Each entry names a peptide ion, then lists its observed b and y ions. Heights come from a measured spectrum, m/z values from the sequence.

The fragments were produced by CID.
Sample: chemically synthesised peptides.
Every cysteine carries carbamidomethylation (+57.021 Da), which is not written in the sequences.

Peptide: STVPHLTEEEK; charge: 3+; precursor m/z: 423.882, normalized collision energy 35
(147.113,1) <y(1)>,
(189.087,9) <b(2)>,
(261.637,1) <b(5) 2+>,
(267.624,1) <y(4) 2+>,
(276.155,6) <y(2)>,
(288.155,1) <b(3)>,
(318.148,1) <y(5) 2+>,
(318.179,1) <b(6) 2+>,
(368.703,1) <b(7) 2+>,
(374.690,3) <y(6) 2+>,
(385.208,1) <b(4)>,
(405.198,1) <y(3)>,
(433.224,1) <b(8) 2+>,
(443.219,15) <y(7) 2+>,
(491.746,60) <y(8) 2+>,
(497.746,2) <b(9) 2+>,
(522.267,1) <b(5)>,
(534.241,1) <y(4)>,
(541.280,100) <y(9) 2+>,
(562.267,1) <b(10) 2+>,
(591.804,8) <y(10) 2+>,
(635.288,4) <y(5)>,
(635.351,4) <b(6)>,
(736.399,1) <b(7)>,
(748.372,2) <y(6)>,
(865.441,1) <b(8)>,
(885.431,1) <y(7)>,
(982.484,1) <y(8)>,
(994.484,1) <b(9)>

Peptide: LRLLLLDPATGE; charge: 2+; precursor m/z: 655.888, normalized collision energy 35
(205.082,5) <y(2)>,
(270.192,3) <b(2)>,
(306.130,12) <y(3)>,
(377.167,1) <y(4)>,
(383.277,2) <b(3)>,
(419.281,1) <b(7) 2+>,
(474.219,81) <y(5)>,
(496.361,17) <b(4)>,
(503.326,2) <b(9) 2+>,
(553.850,34) <b(10) 2+>,
(582.361,21) <b(11) 2+>,
(589.246,70) <y(6)>,
(599.346,5) <y(11) 2+>,
(609.445,19) <b(5)>,
(702.330,13) <y(7)>,
(722.529,77) <b(6)>,
(815.415,15) <y(8)>,
(837.556,100) <b(7)>,
(928.499,3) <y(9)>,
(934.608,2) <b(8)>,
(1005.646,30) <b(9)>,
(1041.583,5) <y(10)>,
(1106.693,20) <b(10)>,
(1163.715,5) <b(11)>,
(1197.684,1) <y(11)>

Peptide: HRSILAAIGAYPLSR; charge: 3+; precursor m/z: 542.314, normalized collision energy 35
(175.119,1) <y(1)>,
(188.121,1) <y(3) 2+>,
(191.103,1) <b(3) 2+>,
(236.648,4) <y(4) 2+>,
(262.151,1) <y(2)>,
(294.167,1) <b(2)>,
(304.187,1) <b(5) 2+>,
(318.179,6) <y(5) 2+>,
(339.706,3) <b(6) 2+>,
(353.698,1) <y(6) 2+>,
(375.224,45) <b(7) 2+>,
(375.235,45) <y(3)>,
(381.199,1) <b(3)>,
(382.208,3) <y(7) 2+>,
(431.767,100) <b(8) 2+>,
(438.751,8) <y(8) 2+>,
(460.277,39) <b(9) 2+>,
(472.288,44) <y(4)>,
(474.269,3) <y(9) 2+>,
(494.283,1) <b(4)>,
(495.796,53) <b(10) 2+>,
(509.788,1) <y(10) 2+>,
(566.330,1) <y(11) 2+>,
(577.327,71) <b(11) 2+>,
(607.367,1) <b(5)>,
(625.854,3) <b(12) 2+>,
(635.351,33) <y(5)>,
(678.405,3) <b(6)>,
(682.396,1) <b(13) 2+>,
(706.388,22) <y(6)>,
(725.912,2) <b(14) 2+>,
(744.438,1) <y(14) 2+>,
(749.442,20) <b(7)>,
(763.410,71) <y(7)>,
(862.526,5) <b(8)>,
(876.494,4) <y(8)>,
(919.547,1) <b(9)>,
(947.531,1) <y(9)>,
(990.584,3) <b(10)>,
(1018.568,1) <y(10)>,
(1153.648,1) <b(11)>